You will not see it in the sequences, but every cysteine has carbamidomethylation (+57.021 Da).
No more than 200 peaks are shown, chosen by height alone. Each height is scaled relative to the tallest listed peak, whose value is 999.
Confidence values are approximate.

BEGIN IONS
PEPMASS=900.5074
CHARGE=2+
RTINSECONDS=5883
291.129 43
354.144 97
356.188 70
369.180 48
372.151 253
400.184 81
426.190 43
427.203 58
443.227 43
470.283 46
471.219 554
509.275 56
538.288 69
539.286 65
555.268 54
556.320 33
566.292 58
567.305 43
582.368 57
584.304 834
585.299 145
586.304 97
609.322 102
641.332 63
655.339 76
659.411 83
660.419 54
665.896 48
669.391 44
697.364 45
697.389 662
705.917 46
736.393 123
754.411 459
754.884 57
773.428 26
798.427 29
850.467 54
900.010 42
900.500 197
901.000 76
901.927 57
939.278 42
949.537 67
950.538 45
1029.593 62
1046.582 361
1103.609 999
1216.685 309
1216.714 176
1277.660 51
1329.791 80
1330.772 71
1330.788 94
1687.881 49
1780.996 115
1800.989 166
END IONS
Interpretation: DGGAAVLLGPVQLADYLK, probability 0.99
Modifications: none
Molecular formula: C82H134N20O25
Bonds covered: 9 of 17
Precursor neutral mass: 1799.000 Da
Order not fixed by the main ion series: D1-A5, Q12-L13, D15-K18
Explained peaks: 1103.609 y10 | 584.304 b7 | 697.389 b8 | 471.219 b6 | 754.411 b9 | 1046.582 y9 | 1216.685 y11 | 372.151 b5 | 900.500 precursor²⁺ | 736.393 b9-H2O | 609.322 y5 | 354.144 b5-H2O | 1330.788 y12 M+1 | 1329.791 y12 | 901.000 precursor²⁺ M+1 | 538.288 y4 | 949.537 y8 | 566.292 b7-H2O | 850.467 y7 | 705.917 y13-H2O²⁺ | 950.538 y8 M+1 | 669.391 a8 | 443.227 a6

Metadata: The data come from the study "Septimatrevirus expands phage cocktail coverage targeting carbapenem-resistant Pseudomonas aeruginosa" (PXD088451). The protease used was trypsin. The peptides were measured on timsTOF HT.